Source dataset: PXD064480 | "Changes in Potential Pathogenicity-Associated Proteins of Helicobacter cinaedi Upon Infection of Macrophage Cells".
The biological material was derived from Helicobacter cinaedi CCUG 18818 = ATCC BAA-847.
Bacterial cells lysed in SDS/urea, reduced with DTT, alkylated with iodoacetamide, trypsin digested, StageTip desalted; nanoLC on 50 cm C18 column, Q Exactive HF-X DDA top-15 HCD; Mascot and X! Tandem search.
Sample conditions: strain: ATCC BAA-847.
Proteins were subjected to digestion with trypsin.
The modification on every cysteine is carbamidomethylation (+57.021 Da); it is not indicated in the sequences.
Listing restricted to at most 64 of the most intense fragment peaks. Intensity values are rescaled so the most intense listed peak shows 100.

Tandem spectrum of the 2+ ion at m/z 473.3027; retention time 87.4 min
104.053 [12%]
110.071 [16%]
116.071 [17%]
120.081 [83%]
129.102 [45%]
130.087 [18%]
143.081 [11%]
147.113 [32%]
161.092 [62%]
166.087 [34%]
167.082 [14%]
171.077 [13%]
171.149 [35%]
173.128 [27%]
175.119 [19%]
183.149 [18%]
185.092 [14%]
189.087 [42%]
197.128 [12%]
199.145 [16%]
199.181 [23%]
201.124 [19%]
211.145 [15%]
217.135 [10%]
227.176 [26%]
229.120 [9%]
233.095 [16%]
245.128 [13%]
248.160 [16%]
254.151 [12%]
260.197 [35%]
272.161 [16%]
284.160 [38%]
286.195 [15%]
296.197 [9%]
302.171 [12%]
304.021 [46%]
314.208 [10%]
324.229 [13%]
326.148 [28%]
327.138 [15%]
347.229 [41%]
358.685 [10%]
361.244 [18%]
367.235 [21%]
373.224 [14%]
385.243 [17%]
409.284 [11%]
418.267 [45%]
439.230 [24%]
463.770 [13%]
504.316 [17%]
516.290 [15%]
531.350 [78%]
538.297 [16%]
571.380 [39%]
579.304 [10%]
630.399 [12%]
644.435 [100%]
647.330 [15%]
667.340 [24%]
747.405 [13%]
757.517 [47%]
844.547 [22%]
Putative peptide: TSILLASLK
Estimated probability: 99%
Formula: C43H80N10O13
Monoisotopic mass: 944.5906 Da
Backbone bonds with an ion: 8 of 8
Taxon: Helicobacter cinaedi
Neutral mass: 944.591 Da
Labelled peaks: 147.113 -> y1, 260.197 -> y2, 347.229 -> y3, 418.267 -> y4, 531.350 -> y5, 644.435 -> y6, 757.517 -> y7, 844.547 -> y8, 189.087 -> b2, 302.171 -> b3, 129.102 -> y1-18, 130.087 -> y1-17, 201.124 -> y4-17(2+), 314.208 -> y6-17(2+), 171.077 -> b2-18, 284.160 -> b3-18, 161.092 -> a2, 254.151 -> int LAS-18, 272.161 -> int LAS, 385.243 -> int LLAS